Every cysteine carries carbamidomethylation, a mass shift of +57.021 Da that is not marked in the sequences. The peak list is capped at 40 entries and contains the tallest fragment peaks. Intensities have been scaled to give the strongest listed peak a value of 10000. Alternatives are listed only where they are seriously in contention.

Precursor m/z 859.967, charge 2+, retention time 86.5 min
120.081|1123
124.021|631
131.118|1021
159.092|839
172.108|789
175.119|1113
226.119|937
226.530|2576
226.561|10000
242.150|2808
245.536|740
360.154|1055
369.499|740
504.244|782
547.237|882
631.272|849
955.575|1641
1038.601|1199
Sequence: LQFDIM[+15.9949]GVNNLVIAR
P(correct): 90%
Elemental formula: C76H127N21O22S
Theoretical neutral mass: 1717.9185 Da
Share of listed intensity explained: 29%
Bond coverage: 4 of 14
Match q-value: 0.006
Measured neutral mass: 1717.919 Da
Residues the ladder does not order: L1-Q2, F3-D4, I5-M6, G7-A14
Labelled peaks:
120.081|1123 = F immonium
124.021|631 = ?
131.118|1021 = ?
159.092|839 = ?
172.108|789 = ?
175.119|1113 = y1
226.119|937 = ?
226.530|2576 = ?
226.561|10000 = ?
242.150|2808 = b2
245.536|740 = ?
360.154|1055 = ?
369.499|740 = ?
504.244|782 = b4
547.237|882 = ?
631.272|849 = ?
955.575|1641 = y9
1038.601|1199 = y10-CH4SO

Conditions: Source organism: Fomitopsis pinicola. The proteins had been digested by trypsin. Data were collected on Orbitrap Exploris 480.